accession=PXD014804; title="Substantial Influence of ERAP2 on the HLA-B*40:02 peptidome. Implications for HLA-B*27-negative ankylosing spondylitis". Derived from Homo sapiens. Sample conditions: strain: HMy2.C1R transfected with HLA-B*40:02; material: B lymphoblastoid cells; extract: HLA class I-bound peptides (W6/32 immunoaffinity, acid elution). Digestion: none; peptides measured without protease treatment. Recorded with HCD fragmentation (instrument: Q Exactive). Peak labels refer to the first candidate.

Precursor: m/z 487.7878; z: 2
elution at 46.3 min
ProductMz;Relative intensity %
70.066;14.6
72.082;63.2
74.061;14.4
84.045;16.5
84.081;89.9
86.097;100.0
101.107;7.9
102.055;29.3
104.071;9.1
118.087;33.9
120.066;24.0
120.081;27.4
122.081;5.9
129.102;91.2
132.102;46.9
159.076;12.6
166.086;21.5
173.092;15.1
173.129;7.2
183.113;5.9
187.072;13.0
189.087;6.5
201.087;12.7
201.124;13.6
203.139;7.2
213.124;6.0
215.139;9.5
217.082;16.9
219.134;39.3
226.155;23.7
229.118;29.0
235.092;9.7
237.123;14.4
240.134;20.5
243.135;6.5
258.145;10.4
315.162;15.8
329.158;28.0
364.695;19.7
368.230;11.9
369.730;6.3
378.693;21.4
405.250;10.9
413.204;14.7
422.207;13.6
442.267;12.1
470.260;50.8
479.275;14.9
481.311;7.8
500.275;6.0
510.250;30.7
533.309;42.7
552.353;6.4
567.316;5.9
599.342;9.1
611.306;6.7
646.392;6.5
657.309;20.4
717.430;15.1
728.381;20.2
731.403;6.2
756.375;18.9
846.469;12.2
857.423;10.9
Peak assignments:
166.086	y1 +F
237.123	y2 +A
533.309	y5 +PKA
646.392	y6 +L
717.430	y7 +A
846.469	y8 +E
258.145	b2 +KE
442.267	b4 +AL
369.730	b7²⁺ +PKA
405.250	b8²⁺ +A
240.134	b2-H2O
213.124	b4-NH3²⁺
101.107	a1
479.275	precursor-NH3²⁺
368.230	internal-PKAA
70.066	imm(P)
84.045	imm(E-H2O)
84.081	imm(K-NH3)
86.097	imm(L/I)
102.055	imm(E)
120.081	imm(F)
Best hit: KEALPKAAF
Posterior probability: 0.99
Runners-up: none found
Chemical formula: C46H75N11O12
Monoisotopic mass: 973.5597 Da
Share of listed intensity explained: 37%
From protein: Protein Red (IK, Q13123)
Protein's organism: Homo sapiens
Precursor neutral mass: 973.561 Da
Residues whose order the peaks leave open: P5-A7